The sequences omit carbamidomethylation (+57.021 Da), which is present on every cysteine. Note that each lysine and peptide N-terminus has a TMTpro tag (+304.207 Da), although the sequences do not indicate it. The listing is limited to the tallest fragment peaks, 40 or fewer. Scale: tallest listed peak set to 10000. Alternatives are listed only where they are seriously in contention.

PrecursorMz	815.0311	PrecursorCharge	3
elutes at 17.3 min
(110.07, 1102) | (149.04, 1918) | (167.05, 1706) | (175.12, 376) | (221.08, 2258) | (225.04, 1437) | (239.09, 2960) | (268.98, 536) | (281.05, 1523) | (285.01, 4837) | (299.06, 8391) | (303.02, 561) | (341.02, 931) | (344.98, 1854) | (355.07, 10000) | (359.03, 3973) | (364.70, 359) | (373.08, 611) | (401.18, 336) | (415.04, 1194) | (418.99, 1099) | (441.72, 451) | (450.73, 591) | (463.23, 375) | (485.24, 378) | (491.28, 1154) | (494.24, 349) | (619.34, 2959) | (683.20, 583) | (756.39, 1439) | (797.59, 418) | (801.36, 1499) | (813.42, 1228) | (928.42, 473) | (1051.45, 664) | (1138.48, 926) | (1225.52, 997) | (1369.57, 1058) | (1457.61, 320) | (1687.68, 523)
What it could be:
- GEQHGSSSGSSSSYGQH[Oxidation]GSGSR (70%)
Annotated peaks: 175.12 [y1] | 463.23 [y5] | 801.36 [y8] | 401.18 [y8 2+] | 1051.45 [y10] | 1138.48 [y11] | 1225.52 [y12] | 1369.57 [y14] | 1687.68 [y18] | 491.28 [b2] | 619.34 [b3] | 756.39 [b4] | 813.42 [b5] | 450.73 [b6 2+] | 494.24 [b7 2+] | 441.72 [b6-H2O 2+] | 485.24 [b7-H2O 2+] | 110.07 [immonium H]

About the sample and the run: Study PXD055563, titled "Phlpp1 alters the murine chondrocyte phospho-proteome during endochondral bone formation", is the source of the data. The material is from Mus musculus. The proteins underwent trypsin digestion. Source instrument: Orbitrap Fusion Lumos.